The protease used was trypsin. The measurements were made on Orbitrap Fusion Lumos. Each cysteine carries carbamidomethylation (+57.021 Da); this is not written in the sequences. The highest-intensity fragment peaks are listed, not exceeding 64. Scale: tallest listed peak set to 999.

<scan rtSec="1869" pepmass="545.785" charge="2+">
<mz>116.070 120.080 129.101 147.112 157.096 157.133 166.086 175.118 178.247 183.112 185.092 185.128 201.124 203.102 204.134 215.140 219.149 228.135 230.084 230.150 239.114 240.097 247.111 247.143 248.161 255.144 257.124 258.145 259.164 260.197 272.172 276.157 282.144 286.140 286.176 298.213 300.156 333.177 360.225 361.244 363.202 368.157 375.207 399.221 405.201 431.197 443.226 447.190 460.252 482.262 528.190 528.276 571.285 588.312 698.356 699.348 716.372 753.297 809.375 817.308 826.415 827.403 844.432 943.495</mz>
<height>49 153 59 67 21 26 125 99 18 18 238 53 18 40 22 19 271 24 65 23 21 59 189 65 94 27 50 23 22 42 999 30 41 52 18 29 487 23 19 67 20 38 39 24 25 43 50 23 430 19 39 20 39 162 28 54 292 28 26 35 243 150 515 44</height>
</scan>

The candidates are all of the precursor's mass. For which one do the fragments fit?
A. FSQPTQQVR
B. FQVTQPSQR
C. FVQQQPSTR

Best fit: C
Series b and y, matched ions: 2 for A, 4 for B and 9 for C.

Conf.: 99%
Peak annotations: 120.080: imm. F | 157.096: internal-PS-CO | 175.118: y1+ | 185.092: internal-PS | 219.149: a2+ | 228.135: internal-VQ | 247.143: b2+ | 257.124: internal-QQ | 286.140: y5-NH3++ | 363.202: y3+ | 375.207: b3+ | 443.226: y4-NH3+ | 460.252: y4+ | 571.285: y5-NH3+ | 588.312: y5+ | 698.356: y6-H2O+ | 699.348: y6-NH3+ | 716.372: y6+ | 826.415: y7-H2O+ | 827.403: y7-NH3+ | 844.432: y7+ | 943.495: y8+